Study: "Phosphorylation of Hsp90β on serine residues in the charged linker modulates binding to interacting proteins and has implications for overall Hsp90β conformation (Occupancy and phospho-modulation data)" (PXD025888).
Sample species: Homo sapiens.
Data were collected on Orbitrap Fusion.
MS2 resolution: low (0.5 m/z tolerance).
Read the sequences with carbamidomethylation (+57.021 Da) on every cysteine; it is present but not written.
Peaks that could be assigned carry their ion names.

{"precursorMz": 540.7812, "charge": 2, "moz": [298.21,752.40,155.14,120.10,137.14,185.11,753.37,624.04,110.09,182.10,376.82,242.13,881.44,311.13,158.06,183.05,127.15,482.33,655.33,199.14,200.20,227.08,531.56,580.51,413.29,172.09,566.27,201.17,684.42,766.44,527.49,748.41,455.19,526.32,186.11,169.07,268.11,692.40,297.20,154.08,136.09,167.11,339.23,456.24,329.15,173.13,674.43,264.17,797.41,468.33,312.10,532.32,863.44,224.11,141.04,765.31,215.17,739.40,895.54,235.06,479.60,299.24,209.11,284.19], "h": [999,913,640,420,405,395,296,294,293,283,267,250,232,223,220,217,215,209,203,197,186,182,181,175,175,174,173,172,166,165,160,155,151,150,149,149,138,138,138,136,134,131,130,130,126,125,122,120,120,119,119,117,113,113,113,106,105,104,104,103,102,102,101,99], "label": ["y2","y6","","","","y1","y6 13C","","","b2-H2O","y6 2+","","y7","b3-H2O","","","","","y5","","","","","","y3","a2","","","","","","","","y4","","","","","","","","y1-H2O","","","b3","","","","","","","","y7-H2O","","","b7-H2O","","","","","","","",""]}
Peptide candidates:
1. QAEPELDLR[Label:13C(6)15N(4)] - 99%
Molecular formula: C39[13C]6H75N9[15N]4O17
Error: -0.7 ppm
Intensity explained: 36%
Source protein: Calpastatin (CAST, P20810)
Position in protein: 302-310
Species: Homo sapiens
Observed mass: 1079.548 Da
Residues whose order the peaks leave open: Q1-A2